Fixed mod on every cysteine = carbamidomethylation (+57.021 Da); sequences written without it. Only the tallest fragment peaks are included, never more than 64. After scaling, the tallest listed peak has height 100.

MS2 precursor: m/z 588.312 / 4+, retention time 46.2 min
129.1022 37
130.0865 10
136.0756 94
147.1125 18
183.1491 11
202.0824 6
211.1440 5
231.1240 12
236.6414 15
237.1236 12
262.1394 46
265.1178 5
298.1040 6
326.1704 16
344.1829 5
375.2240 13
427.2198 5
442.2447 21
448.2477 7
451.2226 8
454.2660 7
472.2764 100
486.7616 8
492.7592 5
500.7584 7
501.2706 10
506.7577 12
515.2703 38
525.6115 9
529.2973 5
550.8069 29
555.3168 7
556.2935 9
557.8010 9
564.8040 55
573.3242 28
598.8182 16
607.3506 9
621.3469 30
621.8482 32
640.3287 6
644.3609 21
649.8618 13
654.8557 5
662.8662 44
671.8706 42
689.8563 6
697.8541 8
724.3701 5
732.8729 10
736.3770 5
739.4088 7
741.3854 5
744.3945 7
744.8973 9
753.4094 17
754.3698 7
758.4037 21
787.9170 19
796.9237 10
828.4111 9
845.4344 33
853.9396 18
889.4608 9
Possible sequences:
1) KHENNIRHVLTYSNATPIDK (99%)
Modified residues: none
Calculated monoisotopic mass: 2349.2189 Da
Explained intensity: 80%
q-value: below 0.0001
Protein match: Zinc finger protein 354A-like isoform X5 (LOC113505463, A0A7E5WT49)
Residues: 194-213
Taxon: Trichoplusia ni
Peaks accounted for: 472.2764: y4; 136.0756: immonium Y; 564.8040: b9^2; 262.1394: y2; 662.8662: b11-18^2; 671.8706: b11^2; 515.2703: b8^2; 129.1022: y1-18; 845.4344: y8; 621.8482: b10^2 M+1; 621.3469: b10^2; 573.3242: y5; 758.4037: y7; 644.3609: y6; 787.9170: b13-18^2; 853.9396: b14^2; 147.1125: y1; 753.4094: b12^2; 326.1704: PID internal; 236.6414: y4^2; 375.2240: y3; 506.7577: b8-17^2; 237.1236: TY-28 internal; 183.1491: PI-28 internal; 130.0865: y1-17; 796.9237: b13^2; 744.8973: b12-18^2 M+1; 889.4608: b15^2; 556.2935: y5-17; 828.4111: y8-17; 448.2477: b11^3; 555.3168: y5-18; 744.3945: b12-18^2; 454.2660: y4-18; 202.0824: SN internal; 427.2198: TPID internal; 736.3770: b6; 741.3854: y19^3; 265.1178: TY internal; 211.1440: PI internal

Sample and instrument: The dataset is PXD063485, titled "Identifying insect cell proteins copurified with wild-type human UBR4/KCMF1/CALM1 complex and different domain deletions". Sample source (organism): Trichoplusia ni. Protein cleavage by trypsin. Fragmentation by HCD; spectra measured on Orbitrap Exploris 480.